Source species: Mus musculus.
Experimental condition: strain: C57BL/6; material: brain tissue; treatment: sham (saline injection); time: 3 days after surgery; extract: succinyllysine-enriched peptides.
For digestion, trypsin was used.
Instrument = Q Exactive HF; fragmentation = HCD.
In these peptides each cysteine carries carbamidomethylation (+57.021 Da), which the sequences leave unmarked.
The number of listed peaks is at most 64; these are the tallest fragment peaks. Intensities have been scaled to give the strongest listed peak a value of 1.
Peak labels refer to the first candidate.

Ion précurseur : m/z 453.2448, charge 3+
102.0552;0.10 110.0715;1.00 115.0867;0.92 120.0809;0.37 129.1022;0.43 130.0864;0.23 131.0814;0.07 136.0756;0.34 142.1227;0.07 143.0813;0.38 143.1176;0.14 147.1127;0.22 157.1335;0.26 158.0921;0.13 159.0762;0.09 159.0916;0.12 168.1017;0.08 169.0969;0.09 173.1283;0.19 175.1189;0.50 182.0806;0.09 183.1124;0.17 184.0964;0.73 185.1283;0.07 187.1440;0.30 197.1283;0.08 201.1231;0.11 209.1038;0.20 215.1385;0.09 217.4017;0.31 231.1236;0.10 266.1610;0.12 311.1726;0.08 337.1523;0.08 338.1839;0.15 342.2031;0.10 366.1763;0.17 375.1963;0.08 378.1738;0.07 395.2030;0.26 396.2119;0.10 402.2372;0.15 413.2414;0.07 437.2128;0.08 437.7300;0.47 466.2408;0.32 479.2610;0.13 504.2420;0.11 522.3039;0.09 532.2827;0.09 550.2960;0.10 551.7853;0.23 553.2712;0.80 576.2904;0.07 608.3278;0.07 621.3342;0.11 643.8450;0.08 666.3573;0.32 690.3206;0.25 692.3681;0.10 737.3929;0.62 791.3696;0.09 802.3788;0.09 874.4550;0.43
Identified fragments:
* 175.1189 = y1
* 338.1839 = y2
* 395.2030 = y3
* 466.2408 = y4
* 553.2712 = y5
* 666.3573 = y6
* 737.3929 = y7
* 874.4550 = y8
* 437.7300 = y8(2+)
* 551.7853 = y9(2+)
* 608.3278 = y10(2+)
* 643.8450 = y11(2+)
* 143.0813 = b2
* 621.3342 = b5
* 311.1726 = b5(2+)
* 692.3681 = b6
* 158.0921 = y1-17
* 378.1738 = y3-17
* 115.0867 = a2
* 131.0814 = int SA-28
* 157.1335 = int AI-28
* 159.0762 = int SA
* 173.1283 = int LS-28
* 183.1124 = int LS-18
* 185.1283 = int AI
* 201.1231 = int LS
* 209.1038 = int HA
* 342.2031 = int IK[+100.0160]
* 366.1763 = int K[+100.0160]H
* 413.2414 = int AIK[+100.0160]
* 437.2128 = int K[+100.0160]HA
* 479.2610 = int IK[+100.0160]H
* 550.2960 = int AIK[+100.0160]H
* 110.0715 = H immonium
* 136.0756 = Y immonium
Peptide: AAIK[+100.0160]HALSAGYR (prob. 99%)
PTMs: succinylation on K4; Formula: C60H96N18O18; Intensity explained: 65%; Bond coverage: 11 of 11; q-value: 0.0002; Precursor neutral mass: 1356.713 Da; Residues whose order the peaks leave open: none